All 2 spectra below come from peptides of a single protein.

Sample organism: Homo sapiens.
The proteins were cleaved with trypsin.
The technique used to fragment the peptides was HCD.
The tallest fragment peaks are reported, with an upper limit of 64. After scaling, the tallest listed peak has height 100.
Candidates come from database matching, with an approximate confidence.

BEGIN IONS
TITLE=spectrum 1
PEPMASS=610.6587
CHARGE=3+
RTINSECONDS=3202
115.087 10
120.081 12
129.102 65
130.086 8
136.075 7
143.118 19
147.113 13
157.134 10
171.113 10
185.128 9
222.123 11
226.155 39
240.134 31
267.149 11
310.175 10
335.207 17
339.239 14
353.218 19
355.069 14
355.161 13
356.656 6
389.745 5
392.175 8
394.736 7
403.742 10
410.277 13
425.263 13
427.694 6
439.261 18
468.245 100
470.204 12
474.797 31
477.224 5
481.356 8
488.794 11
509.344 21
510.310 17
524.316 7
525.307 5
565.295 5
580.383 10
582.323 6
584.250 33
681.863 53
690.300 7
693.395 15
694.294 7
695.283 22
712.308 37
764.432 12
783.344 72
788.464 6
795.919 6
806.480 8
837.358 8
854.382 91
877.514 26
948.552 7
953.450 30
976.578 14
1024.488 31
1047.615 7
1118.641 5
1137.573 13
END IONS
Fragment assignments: 147.113 -> y(1); 310.175 -> y(2); 470.204 -> y(3); 584.250 -> y(4); 712.308 -> y(5); 356.656 -> y(5)^2+; 783.344 -> y(6); 392.175 -> y(6)^2+; 854.382 -> y(7); 427.694 -> y(7)^2+; 953.450 -> y(8); 477.224 -> y(8)^2+; 1024.488 -> y(9); 1137.573 -> y(10); 681.863 -> y(12)^2+; 795.919 -> y(14)^2+; 240.134 -> b(2); 353.218 -> b(3); 468.245 -> b(4); 565.295 -> b(5); 693.395 -> b(6); 806.480 -> b(7); 403.742 -> b(7)^2+; 877.514 -> b(8); 439.261 -> b(8)^2+; 976.578 -> b(9); 488.794 -> b(9)^2+; 1047.615 -> b(10); 524.316 -> b(10)^2+; 129.102 -> y(1)-18; 130.086 -> y(1)-17; 695.283 -> y(5)-17; 837.358 -> y(7)-17; 222.123 -> b(2)-18; 335.207 -> b(3)-18; 788.464 -> b(7)-18; 394.736 -> b(7)-18^2+; 143.118 -> internal AV-28; 157.134 -> internal IA-28; 171.113 -> internal AV; 185.128 -> internal IA; 226.155 -> internal PK; 339.239 -> internal PKI; 410.277 -> internal PKIA; 509.344 -> internal PKIAV; 580.383 -> internal PKIAVA; 136.075 -> imm Y
Candidate: (-17.03)-QKLDPKIAVAAQNC(+57.02)YK (prob. 99%)

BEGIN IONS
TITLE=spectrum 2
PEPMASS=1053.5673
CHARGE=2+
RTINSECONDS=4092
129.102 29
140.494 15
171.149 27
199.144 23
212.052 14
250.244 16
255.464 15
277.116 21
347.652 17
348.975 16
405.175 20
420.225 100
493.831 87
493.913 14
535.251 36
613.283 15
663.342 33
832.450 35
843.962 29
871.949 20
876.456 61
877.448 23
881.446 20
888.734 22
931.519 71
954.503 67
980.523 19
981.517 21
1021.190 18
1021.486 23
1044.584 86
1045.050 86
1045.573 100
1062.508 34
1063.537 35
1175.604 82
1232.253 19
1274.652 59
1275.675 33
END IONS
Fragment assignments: 420.225 -> y(3); 535.251 -> y(4); 663.342 -> y(5); 876.456 -> y(7); 1062.508 -> y(9); 1175.604 -> y(10); 1274.652 -> y(11); 954.503 -> y(16)^2+; 199.144 -> b(2); 832.450 -> b(7); 931.519 -> b(8); 843.962 -> b(15)^2+; 980.523 -> b(17)^2+; 129.102 -> y(1)-18; 871.949 -> y(15)-18^2+; 171.149 -> a(2); 1045.050 -> p-17^2+; 277.116 -> internal FE; 405.175 -> internal FEQ
Candidate: VVFEQTKVIADNVKDWSK (prob. 99%)

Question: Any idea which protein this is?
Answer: Triosephosphate isomerase (TPI1, P60174).

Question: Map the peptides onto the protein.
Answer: QKLDPKIAVAAQNCYK (54-69), VVFEQTKVIADNVKDWSK (143-160).

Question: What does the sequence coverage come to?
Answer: The peptides include 34 of the 249 residues of the protein (14%).